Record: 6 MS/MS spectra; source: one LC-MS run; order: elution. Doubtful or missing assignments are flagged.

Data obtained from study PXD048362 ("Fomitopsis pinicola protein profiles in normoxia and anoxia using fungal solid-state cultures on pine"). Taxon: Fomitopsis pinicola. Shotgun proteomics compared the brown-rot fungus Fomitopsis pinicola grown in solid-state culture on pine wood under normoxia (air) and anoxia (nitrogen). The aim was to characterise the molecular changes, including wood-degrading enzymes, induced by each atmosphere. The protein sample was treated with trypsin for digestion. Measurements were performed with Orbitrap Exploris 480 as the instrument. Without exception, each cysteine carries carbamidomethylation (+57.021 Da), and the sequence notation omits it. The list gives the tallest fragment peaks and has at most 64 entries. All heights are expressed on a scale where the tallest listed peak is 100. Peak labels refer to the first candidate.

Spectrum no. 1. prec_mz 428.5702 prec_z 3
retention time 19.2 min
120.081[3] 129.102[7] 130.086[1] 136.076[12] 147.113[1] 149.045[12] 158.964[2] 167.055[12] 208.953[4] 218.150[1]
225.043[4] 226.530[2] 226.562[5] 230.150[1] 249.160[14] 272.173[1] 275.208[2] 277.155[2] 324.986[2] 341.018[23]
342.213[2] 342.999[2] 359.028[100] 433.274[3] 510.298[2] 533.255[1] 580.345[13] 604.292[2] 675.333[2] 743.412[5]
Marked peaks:
129.102: y1-H2O
510.298: b5
675.333: y7
342.213: b3
604.292: y6
130.086: y1-NH3
147.113: y1
533.255: y5
218.150: y2
Top candidate: KVNPAVAAAEDAK, probability 90%
Calculated mass: 1282.6881 Da
Bonds covered: 7 of 12
Neutral mass: 1282.689 Da
Order taken from the database: K1-N3, P4-A5, A9-D11

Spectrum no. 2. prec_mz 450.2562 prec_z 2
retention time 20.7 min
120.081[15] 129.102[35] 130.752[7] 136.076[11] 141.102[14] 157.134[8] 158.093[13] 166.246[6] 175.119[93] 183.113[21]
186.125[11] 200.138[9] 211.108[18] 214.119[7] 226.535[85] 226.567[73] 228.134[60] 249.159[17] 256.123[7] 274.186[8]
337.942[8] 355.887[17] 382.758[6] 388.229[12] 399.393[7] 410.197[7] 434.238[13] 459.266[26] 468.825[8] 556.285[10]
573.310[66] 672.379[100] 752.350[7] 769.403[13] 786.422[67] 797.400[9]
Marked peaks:
672.379: y6
175.119: y1
786.422: y7
573.310: y5
228.134: b2
459.266: y4
211.108: b2-NH3
769.403: y7-NH3
158.093: y1-NH3
388.229: y3
186.125: int(NV-CO)
556.285: y5-NH3
200.138: a2
274.186: y2
214.119: int(NV)
Top candidate: INVNANVR, probability 99%
Calculated mass: 898.4985 Da
Bonds covered: 7 of 7
Neutral mass: 898.498 Da
Order taken from the database: none

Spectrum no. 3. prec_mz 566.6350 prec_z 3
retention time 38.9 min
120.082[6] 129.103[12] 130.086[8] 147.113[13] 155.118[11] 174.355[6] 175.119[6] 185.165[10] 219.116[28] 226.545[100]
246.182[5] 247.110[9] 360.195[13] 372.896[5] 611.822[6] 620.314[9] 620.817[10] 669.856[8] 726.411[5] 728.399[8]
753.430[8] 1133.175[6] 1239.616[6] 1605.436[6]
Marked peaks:
219.116: a2
147.113: y1
360.195: b3
129.103: y1-H2O
620.817: y12 2+ isotope
247.110: b2
620.314: y12 2+
669.856: y13 2+
130.086: y1-NH3
753.430: y6
1239.616: y12
246.182: y2
Top candidate: M[Oxidation]VLVGTGGVDHQELVK, probability 90%
Calculated mass: 1696.8818 Da
Bonds covered: 6 of 15
Neutral mass: 1696.883 Da
Order taken from the database: M1-V2, G5-D10, H11-L14

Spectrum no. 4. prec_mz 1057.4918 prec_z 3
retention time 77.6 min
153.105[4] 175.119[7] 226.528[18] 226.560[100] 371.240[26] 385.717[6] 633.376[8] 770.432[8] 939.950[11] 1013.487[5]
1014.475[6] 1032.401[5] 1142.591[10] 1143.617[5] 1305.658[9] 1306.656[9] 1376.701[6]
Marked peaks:
371.240: y3
939.950: y18 2+
1142.591: y10
1306.656: y11 isotope
1305.658: y11
633.376: y5
770.432: y6
175.119: y1
385.717: y6 2+
1376.701: y12
1013.487: y19 2+
1032.401: b11
153.105: b2-H2O
Top candidate: LGSSEEDGGEAIFGGVDSSAYSGDIHYVPVR, probability 90%
Calculated mass: 3169.4476 Da
Bonds covered: 10 of 30
Source protein: Peptidase A1 domain-containing protein (FOMPIDRAFT_1022337, S8EKF6)
Residues: 245-275
Neutral mass: 3169.454 Da
Order taken from the database: L1-A11, G14-S19, S22-I25, Y27-V28, P29-V30

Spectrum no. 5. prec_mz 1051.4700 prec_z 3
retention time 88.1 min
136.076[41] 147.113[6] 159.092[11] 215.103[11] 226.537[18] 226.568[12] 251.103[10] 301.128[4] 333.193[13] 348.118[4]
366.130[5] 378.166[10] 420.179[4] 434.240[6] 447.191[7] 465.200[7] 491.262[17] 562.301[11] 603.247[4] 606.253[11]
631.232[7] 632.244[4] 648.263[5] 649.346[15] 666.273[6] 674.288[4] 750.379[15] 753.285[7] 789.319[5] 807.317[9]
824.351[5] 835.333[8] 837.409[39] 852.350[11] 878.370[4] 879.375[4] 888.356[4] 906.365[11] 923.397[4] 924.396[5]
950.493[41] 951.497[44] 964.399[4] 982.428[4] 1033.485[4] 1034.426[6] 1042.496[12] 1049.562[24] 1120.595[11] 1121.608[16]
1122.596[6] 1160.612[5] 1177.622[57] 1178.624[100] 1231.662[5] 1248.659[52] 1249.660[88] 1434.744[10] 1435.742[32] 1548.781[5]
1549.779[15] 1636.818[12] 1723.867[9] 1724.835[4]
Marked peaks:
606.253: y5
562.301: b11 2+
147.113: y1
982.428: y8
Top candidate: DANTVLASIHTFDPAAGCDDVTFQPCSDK, probability 60%
Neutral mass: 3151.388 Da

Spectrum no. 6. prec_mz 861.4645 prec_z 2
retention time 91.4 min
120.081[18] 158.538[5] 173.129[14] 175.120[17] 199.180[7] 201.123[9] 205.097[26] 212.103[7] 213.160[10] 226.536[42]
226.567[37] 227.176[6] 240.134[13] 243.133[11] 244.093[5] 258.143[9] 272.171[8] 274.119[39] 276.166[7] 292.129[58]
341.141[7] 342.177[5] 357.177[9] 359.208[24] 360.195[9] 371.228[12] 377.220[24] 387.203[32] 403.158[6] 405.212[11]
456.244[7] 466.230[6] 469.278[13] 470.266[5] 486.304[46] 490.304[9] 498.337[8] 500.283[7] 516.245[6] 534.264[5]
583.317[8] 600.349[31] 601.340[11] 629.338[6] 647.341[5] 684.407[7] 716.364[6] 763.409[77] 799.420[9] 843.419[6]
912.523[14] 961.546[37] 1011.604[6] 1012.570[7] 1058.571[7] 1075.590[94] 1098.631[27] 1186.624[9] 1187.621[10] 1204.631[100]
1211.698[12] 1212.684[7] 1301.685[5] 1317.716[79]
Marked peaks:
1204.631: y10
1075.590: y9
1317.716: y11
763.409: y6
292.129: b3
486.304: y4
274.119: b3-H2O
961.546: y8
387.203: b4-H2O
600.349: y5
205.097: b2
377.220: a4
120.081: imm. F
175.120: y1
173.129: int(SI-CO)
240.134: int(GSI-H2O)
469.278: y4-NH3
371.228: int(GSIL)
243.133: int(LE)
405.212: b4
1187.621: y10-H2O isotope
258.143: int(GSI)
1186.624: y10-H2O
201.123: int(SI)
357.177: int(LEN)
583.317: y5-NH3
500.283: b5-H2O
199.180: int(IL-CO)
456.244: int(LENV)
276.166: y2
1058.571: y9-NH3
212.103: int(NP)
227.176: int(IL)
843.419: b8-NH3
244.093: int(EN)
647.341: b6
Top candidate: FGSILENVVYNPLTR, probability 99%
Calculated mass: 1720.9148 Da
Bonds covered: 11 of 14
Source protein: Phosphoenolpyruvate carboxykinase (ATP) (FOMPIDRAFT_1117902, S8EDA9)
Residues: 323-337
Neutral mass: 1720.914 Da
Order taken from the database: F1-G2, P12-L13